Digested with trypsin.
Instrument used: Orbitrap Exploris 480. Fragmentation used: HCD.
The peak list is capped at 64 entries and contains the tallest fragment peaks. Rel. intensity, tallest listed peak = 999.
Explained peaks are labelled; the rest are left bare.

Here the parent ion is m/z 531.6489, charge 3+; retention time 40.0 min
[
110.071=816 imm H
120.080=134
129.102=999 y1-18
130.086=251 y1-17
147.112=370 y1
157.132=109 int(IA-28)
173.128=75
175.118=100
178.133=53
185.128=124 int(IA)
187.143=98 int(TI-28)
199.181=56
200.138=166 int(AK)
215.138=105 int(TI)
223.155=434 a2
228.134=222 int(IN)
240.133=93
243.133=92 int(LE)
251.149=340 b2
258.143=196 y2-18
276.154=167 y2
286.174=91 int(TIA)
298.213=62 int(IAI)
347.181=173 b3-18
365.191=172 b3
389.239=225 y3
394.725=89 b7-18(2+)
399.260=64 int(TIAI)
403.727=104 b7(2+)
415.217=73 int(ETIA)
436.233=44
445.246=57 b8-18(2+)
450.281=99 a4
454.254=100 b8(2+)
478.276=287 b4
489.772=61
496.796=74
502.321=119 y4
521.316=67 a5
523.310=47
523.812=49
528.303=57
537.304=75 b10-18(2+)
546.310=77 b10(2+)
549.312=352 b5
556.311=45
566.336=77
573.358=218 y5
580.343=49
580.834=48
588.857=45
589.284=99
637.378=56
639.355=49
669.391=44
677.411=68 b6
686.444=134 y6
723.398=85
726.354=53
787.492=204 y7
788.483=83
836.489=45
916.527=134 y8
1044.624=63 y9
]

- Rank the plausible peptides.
  HINIAKETIAILEK - 99%

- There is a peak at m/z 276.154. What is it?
  m/z 276.154 corresponds to y2, i.e. the last 2 residues (EK), charge 1+.

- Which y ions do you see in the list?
  y1, y2, y3, y4, y5, y6, y7, y8 and y9.

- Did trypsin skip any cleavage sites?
  Number missed: 1, directly after K6.

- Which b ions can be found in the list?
  b2, b3, b4, b5, b6, b7, b8 and b10.